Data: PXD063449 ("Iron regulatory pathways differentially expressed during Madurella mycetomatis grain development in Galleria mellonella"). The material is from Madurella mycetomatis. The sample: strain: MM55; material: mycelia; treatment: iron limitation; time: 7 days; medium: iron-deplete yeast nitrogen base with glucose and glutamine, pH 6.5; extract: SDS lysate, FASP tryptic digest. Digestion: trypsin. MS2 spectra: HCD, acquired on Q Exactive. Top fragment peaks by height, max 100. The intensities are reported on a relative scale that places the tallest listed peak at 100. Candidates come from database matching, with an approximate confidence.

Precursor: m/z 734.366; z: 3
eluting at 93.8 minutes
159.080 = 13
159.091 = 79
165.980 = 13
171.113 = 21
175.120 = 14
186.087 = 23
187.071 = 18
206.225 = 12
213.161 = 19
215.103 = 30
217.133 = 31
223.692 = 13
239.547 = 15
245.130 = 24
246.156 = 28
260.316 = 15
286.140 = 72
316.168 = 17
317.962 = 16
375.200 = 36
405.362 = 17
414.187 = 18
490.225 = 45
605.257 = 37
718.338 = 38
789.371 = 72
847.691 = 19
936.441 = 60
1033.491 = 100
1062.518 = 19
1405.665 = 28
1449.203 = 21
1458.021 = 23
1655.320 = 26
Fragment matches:
mz,ion
1033.491,y9
159.091,immonium W
789.371,y7
286.140,b3
936.441,y8
490.225,y4
718.338,y6
605.257,y5
375.200,y3
217.133,int(PF-CO)
215.103,b2
246.156,y2
245.130,int(PF)
186.087,int(GQ)
171.113,int(AV)
213.161,int(VL)
187.071,int(DA)
316.168,int(PFA)
175.120,y1
First choice: VDAVLGQLGEWPFALDDEAR
Estimated probability: 99%
PTMs: none; Theoretical neutral mass: 2200.0800 Da; Explained intensity: 74%; Bonds covered: 11 of 19; Precursor neutral mass: 2200.076 Da